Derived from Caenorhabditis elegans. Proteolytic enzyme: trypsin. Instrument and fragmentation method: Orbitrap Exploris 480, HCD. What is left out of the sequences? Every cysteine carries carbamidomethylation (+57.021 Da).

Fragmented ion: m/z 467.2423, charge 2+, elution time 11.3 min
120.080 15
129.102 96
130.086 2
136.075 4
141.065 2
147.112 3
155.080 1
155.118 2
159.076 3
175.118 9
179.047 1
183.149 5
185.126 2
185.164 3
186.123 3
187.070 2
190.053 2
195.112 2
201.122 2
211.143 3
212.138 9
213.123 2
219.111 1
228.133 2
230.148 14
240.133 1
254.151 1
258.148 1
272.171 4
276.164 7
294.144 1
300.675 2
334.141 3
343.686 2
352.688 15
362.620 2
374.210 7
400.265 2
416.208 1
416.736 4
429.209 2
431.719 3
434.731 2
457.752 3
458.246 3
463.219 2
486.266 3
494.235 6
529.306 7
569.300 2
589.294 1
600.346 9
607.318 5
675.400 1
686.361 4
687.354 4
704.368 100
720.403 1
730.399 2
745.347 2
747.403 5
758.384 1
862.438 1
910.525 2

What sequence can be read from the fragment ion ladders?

In neutral form, the 2+ precursor at m/z 467.2423 has a mass of 932.470 Da.

y ladder, read from the C-terminal end, beginning with water plus a proton (19.018):
y1 175.118: +156.100 = R
y2 272.171: +97.053 = P
y3 400.265: +128.094 = K
y4 529.306: +129.041 = E
y5 600.346: +71.040 = A
y6 747.403: +147.057 = F
y7 862.438: +115.035 = D
Taking the last y ion from MH+ leaves 71.04 = A

b series, read from the N-terminus, beginning at a proton (1.007):
b ion 187.070: +186.063 = possibly W, or A + D, or E + G (order not shown)
b ion 334.141: +147.071 = F

Peptide match ADFAEKPR; calc. mass 932.472 Da.

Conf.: very strong
Labelled peaks: y_1 at 175.118, y_2 at 272.171, y_3 at 400.265, y_4 at 529.306, y_5 at 600.346, y_5^2 at 300.675, y_6 at 747.403, y_6^2 at 374.210, y_7 at 862.438, y_7^2 at 431.719, b_2 at 187.070, b_3 at 334.141, a_2 at 159.076, Imm-F at 120.080